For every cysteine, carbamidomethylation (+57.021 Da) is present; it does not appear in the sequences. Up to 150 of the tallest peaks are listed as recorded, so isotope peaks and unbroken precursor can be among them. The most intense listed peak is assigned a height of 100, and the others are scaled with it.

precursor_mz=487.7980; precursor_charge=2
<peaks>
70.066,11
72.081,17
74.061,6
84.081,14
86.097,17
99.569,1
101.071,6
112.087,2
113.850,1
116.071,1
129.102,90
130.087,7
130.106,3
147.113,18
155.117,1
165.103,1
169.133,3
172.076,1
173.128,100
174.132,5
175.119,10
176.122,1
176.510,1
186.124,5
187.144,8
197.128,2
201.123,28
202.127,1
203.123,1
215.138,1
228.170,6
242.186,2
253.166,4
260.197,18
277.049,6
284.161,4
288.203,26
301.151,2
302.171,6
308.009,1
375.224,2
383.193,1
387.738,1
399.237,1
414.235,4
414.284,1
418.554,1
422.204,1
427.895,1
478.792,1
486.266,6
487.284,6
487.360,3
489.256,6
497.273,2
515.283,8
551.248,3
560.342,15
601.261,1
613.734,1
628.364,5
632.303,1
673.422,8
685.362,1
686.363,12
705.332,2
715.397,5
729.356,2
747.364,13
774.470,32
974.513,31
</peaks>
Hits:
#1 TVTIGKDIK 0.99
Modifications: none
Elemental formula: C43H79N11O14
Monoisotopic mass: 973.5808 Da
Bonds covered: 6 of 8
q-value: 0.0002
Protein: Uncharacterized protein (NVIE_016740, A0A060HS03)
Residues: 784-792
Identified fragments: 72.08 [imm V], 74.06 [a1], 84.08 [imm K-NH3], 86.10 [imm L/I], 129.10 [y1-H2O], 130.09 [y1-NH3], 130.11 [y1-H2O isotope], 147.11 [y1], 173.13 [a2], 174.13 [a2 isotope], 186.12 [int. GK], 187.14 [int. TI-CO], 197.13 [int. TI-H2O], 201.12 [b2], 202.13 [b2 isotope], 215.14 [int. TI], 242.19 [y2-H2O], 260.20 [y2], 284.16 [b3-H2O], 301.15 [int. GKD], 302.17 [b3], 375.22 [y3], 387.74 [y7++], 414.24 [int. IGKD], 478.79 [parent-H2O++], 560.34 [y5], 673.42 [y6], 715.40 [b7], 774.47 [y7]

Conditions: This one is from Nitrososphaera viennensis EN76. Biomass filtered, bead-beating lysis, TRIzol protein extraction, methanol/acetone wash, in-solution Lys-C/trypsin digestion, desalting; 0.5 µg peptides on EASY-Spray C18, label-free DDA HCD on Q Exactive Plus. Sample details: strain: EN76; material: cells; treatment: copper limitation (TETA chelator); time: 13 days; extract: TRIzol protein extract. Peptides were generated by digestion with trypsin. Data acquired on Q Exactive Plus. Processing: isotope clusters collapsed and converted to charge 1; other peaks left as measured.